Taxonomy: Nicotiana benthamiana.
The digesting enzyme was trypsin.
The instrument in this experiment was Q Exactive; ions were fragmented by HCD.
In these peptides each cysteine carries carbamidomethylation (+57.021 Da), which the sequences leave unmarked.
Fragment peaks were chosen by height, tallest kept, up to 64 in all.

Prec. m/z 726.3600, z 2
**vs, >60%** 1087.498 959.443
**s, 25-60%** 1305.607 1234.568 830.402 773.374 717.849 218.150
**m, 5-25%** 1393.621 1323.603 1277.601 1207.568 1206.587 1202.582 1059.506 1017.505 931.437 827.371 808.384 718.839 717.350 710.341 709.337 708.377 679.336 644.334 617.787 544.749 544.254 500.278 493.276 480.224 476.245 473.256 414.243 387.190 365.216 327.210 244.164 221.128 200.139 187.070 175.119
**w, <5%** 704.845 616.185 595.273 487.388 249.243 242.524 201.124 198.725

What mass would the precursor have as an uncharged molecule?
1450.705 Da. Working: subtract the proton mass 1.00728 from the m/z, then multiply by 2.

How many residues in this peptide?
A total of 13 residues.

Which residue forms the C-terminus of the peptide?
Lysine, symbol K.

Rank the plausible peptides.
RAVSTEEGEQFAK
Conf.: confident

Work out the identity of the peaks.
187.070 = internal-EG | 200.139 = y2-18 | 201.124 = y2-17 | 218.150 = y2 | 327.210 = b3 | 365.216 = y3 | 387.190 = b7^2 | 414.243 = b4 | 476.245 = y4-17 | 480.224 = b9^2 | 493.276 = y4 | 544.254 = b10^2 | 617.787 = b11^2 | 644.334 = b6 | 679.336 = y6 | 717.350 = precursor-18^2 | 717.849 = precursor-17^2 | 773.374 = b7 | 808.384 = y7 | 830.402 = b8 | 959.443 = b9 | 1059.506 = a10 | 1087.498 = b10 | 1234.568 = b11 | 1277.601 = y12-18 | 1305.607 = b12

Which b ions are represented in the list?
b3, b4, b6, b7, b8, b9, b10, b11 and b12.

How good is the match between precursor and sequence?
The error is +0.2 ppm relative to the theoretical m/z of 726.3599.

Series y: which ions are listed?
y2, y3, y4, y6 and y7.

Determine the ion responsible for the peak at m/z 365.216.
For m/z 365.216, the assignment is y3: the last 3 residues (FAK), charge 1+.